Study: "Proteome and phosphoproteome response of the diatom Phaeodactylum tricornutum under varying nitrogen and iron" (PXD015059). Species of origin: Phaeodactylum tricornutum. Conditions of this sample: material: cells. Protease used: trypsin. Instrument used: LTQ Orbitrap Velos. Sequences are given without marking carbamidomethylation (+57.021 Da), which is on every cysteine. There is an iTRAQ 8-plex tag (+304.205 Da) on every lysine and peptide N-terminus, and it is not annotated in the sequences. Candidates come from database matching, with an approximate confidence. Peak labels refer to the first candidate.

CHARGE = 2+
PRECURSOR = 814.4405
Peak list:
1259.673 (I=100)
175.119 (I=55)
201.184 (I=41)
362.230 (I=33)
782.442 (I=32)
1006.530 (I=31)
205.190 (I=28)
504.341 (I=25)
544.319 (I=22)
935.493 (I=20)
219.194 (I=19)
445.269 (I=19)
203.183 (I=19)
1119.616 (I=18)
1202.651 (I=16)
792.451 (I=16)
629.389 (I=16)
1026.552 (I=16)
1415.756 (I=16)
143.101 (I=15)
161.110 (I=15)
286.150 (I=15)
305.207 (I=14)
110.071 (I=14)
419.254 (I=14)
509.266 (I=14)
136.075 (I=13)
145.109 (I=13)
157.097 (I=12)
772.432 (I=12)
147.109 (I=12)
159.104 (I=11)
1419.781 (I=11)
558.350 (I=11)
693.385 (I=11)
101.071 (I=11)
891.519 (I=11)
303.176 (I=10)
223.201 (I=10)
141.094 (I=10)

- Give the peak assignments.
  y(1) (175.119); y(2) (303.176); y(4) (544.319); y(6) (772.432); y(7) (935.493); y(8) (1006.530); y(9) (1119.616); b(1) (362.230); b(2) (509.266); b(4) (693.385); y(2)-NH3 (286.150); y(10)-CH4SO (1202.651); b(2)-CH4SO (445.269); b(3)-CH4SO (558.350); b(4)-CH4SO (629.389); b(5)-CH4SO (792.451); b(6)-CH4SO (891.519); p-CH4SO++ (782.442); immonium Q (101.071); immonium Y (136.075)

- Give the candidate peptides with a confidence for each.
  GM[Oxidation]IAYVEQIQR
Conf.: secure

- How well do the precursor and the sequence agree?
  Error in ppm: -2.6 (calculated m/z 814.4426).

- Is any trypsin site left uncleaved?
  No site was missed.

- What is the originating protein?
  Isocitrate lyase (PTTT1_LOCUS15893, A0A8J9SJ98), residues 126 to 136.